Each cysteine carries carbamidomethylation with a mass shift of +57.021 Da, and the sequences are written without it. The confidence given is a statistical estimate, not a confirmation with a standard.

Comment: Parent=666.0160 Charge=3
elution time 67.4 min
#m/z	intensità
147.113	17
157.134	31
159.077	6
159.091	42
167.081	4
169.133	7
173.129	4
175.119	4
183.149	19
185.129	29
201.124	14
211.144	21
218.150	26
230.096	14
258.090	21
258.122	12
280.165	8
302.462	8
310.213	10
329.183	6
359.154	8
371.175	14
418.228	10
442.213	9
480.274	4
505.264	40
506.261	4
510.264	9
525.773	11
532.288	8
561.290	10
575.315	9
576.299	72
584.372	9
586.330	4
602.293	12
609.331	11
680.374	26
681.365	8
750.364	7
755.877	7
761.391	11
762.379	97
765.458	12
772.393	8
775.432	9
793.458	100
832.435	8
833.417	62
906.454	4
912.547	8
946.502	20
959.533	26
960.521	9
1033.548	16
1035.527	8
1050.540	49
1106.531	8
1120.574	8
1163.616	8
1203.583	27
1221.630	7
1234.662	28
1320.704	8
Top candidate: LAVTTHGLPCLAWASAQ[Deamidated]AK
Conf.: strong
Chemical formula: C89H142N24O26S; Calculated mass: 1995.0248 Da; Precursor error: +0.7 ppm; Explained intensity: 78%; Bond coverage: 13 of 18; Species: Homo sapiens; Neutral mass: 1995.026 Da
Peak assignments:
* 147.113 = y1
* 218.150 = y2
* 418.228 = y4
* 505.264 = y5
* 576.299 = y6
* 762.379 = y7
* 833.417 = y8
* 946.502 = y9
* 1106.531 = y10
* 1203.583 = y11
* 602.293 = y11++
* 755.877 = y14++
* 906.454 = y17++
* 185.129 = b2
* 680.374 = b7
* 793.458 = b8
* 1050.540 = b10
* 525.773 = b10++
* 1163.616 = b11
* 1234.662 = b12
* 201.124 = y2-NH3
* 329.183 = y3-H2O
* 157.134 = a2
* 765.458 = a8
* 159.077 = internal-AS
* 183.149 = internal-LP-CO
* 211.144 = internal-LP
* 230.096 = internal-PC-CO
* 258.090 = internal-PC
* 258.122 = internal-AW
* 359.154 = internal-ASAQ[Deamidated]
* 371.175 = internal-LPC
* 442.213 = internal-PCLA
* 159.091 = immonium W

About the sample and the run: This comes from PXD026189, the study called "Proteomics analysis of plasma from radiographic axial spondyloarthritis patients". Sample organism: Homo sapiens. Sample details: material: depleted plasma; time: baseline; treatment: none (pre-treatment); clinical group: axial spondyloarthritis, non-responder. Protease: trypsin. The peptides were measured on Q Exactive HF.